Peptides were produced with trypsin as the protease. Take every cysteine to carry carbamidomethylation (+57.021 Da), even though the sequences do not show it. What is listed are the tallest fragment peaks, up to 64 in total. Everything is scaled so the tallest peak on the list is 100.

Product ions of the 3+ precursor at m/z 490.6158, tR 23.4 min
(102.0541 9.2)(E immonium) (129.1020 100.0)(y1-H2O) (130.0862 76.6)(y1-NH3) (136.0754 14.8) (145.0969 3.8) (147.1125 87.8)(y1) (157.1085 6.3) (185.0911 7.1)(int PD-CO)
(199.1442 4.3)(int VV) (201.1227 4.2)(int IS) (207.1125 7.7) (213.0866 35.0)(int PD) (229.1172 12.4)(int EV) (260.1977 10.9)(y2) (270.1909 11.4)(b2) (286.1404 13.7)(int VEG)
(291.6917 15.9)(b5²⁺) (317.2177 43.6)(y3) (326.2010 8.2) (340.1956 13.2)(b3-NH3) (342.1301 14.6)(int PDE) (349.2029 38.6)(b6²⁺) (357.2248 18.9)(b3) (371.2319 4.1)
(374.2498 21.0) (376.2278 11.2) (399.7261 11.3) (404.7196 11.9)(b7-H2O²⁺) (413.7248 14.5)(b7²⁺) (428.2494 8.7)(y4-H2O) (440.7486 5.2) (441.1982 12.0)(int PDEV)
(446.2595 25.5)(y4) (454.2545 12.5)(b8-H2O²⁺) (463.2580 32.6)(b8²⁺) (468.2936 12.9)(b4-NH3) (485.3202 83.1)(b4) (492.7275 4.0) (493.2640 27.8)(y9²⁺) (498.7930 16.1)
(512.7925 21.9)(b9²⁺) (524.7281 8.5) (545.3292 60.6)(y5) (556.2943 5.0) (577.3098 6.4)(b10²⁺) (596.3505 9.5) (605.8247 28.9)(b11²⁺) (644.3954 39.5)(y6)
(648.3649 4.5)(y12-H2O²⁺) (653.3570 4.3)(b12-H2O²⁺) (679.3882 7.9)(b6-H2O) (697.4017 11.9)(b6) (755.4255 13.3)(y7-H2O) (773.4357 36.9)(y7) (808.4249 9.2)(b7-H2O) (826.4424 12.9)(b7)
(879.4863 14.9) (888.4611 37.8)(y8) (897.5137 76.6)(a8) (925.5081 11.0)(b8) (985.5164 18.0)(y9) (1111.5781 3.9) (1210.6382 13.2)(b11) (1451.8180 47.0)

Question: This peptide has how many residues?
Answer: It contains 13 residues.

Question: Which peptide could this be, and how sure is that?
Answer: RISKPDEVVEGLK
Certainty: near certain
Alternative assignments: nothing close

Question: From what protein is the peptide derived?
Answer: Acetolactate synthase (SMACR_01814, A0A8S9A3I5), residues 619 to 631.

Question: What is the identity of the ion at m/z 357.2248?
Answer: Ion: b3. m/z: 357.2248. Corresponds to the first 3 residues (RIS), charge 1+.

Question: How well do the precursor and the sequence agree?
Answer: Using the theoretical m/z of 490.6156, one obtains an error of +0.4 ppm.